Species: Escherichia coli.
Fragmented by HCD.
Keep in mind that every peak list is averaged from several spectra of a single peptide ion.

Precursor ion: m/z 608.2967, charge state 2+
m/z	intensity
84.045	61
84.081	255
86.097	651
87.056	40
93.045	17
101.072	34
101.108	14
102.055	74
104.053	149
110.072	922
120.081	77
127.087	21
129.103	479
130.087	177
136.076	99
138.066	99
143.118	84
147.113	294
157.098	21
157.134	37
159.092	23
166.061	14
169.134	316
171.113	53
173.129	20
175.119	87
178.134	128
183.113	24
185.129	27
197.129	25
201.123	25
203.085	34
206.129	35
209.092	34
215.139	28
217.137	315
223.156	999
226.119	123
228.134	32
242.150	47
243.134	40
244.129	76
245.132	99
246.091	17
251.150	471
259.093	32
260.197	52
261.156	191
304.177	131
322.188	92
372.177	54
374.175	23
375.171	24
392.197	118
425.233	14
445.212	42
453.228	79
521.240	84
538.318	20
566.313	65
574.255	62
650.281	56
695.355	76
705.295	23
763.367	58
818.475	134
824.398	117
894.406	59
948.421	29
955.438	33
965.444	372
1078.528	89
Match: HIAMLEEMNK
Confidence: 99%
Elemental formula: C51H86N14O16S2 | Theoretical neutral mass: 1214.5788 Da | Species: Escherichia coli | Stretches of unproven order: none
Ions assigned:
ion	m/z
a2	223.156
imm(H)	110.072
imm(L/I)	86.097
y1-H2O	129.103
b2	251.150
y8	965.444
internal-ML-CO	217.137
y1	147.113
imm(K-NH3)	84.081
y2	261.156
y1-NH3	130.087
imm(M)	104.053
b3-H2O	304.177
y3	392.197
b7	824.398
internal-ML	245.132
b3	322.188
y9	1078.528
y4	521.240
b4	453.228
y2-NH3	244.129
b6	695.355
imm(E)	102.055
b5	566.313
imm(E-H2O)	84.045
y7	894.406
y6	763.367
y5	650.281
internal-LEE	372.177
internal-AMLE	445.212
imm(N)	87.056
internal-LE	243.134
internal-IA-CO	157.134
internal-AM	203.085
b8	955.438
internal-EE	259.093
y8-NH3	948.421
internal-LE-CO	215.139
internal-IA	185.129
y3-NH3	375.171
internal-MLE	374.175
a5	538.318
internal-MN	246.091
a4	425.233
imm(K)	101.108